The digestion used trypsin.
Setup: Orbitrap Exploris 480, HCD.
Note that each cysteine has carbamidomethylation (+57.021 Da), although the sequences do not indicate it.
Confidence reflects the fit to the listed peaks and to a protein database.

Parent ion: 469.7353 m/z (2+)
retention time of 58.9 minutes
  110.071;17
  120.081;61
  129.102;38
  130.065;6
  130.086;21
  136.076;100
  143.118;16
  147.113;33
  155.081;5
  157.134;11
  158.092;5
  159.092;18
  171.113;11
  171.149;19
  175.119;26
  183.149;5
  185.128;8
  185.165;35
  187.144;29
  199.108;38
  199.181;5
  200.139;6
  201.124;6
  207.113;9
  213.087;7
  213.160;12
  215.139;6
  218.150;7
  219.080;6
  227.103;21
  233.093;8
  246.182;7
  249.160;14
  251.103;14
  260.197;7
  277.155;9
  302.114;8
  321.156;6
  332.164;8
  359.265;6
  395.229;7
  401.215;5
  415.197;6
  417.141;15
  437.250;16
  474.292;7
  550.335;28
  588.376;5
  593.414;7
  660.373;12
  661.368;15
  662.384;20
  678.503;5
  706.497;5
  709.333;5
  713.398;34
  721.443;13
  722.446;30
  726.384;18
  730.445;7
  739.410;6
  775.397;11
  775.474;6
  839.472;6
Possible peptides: {"YDWDLVK": 0.99}
Modified residues: none | Chemical formula: C45H63N9O13 | Theoretical neutral mass: 937.4545 Da | Precursor mass error: +1.6 ppm | Backbone bonds with an ion: 6 of 6 | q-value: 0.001 | Precursor neutral mass: 937.456 Da
Marked peaks:
  110.071;17 ?
  120.081;61 ?
  129.102;38 y1-H2O
  130.065;6 ?
  130.086;21 y1-NH3
  136.076;100 immonium Y
  143.118;16 ?
  147.113;33 y1
  155.081;5 ?
  157.134;11 ?
  158.092;5 ?
  159.092;18 immonium W
  171.113;11 ?
  171.149;19 ?
  175.119;26 ?
  183.149;5 ?
  185.128;8 ?
  185.165;35 ?
  187.144;29 ?
  199.108;38 ?
  199.181;5 ?
  200.139;6 ?
  201.124;6 ?
  207.113;9 ?
  213.087;7 ?
  213.160;12 ?
  215.139;6 ?
  218.150;7 ?
  219.080;6 ?
  227.103;21 ?
  233.093;8 ?
  246.182;7 y2
  249.160;14 ?
  251.103;14 a2
  260.197;7 ?
  277.155;9 ?
  302.114;8 ?
  321.156;6 ?
  332.164;8 ?
  359.265;6 y3
  395.229;7 ?
  401.215;5 ?
  415.197;6 int WDL
  417.141;15 int DWD
  437.250;16 ?
  474.292;7 y4
  550.335;28 ?
  588.376;5 ?
  593.414;7 ?
  660.373;12 y5
  661.368;15 ?
  662.384;20 ?
  678.503;5 ?
  706.497;5 ?
  709.333;5 ?
  713.398;34 ?
  721.443;13 ?
  722.446;30 ?
  726.384;18 ?
  730.445;7 ?
  739.410;6 ?
  775.397;11 y6
  775.474;6 ?
  839.472;6 ?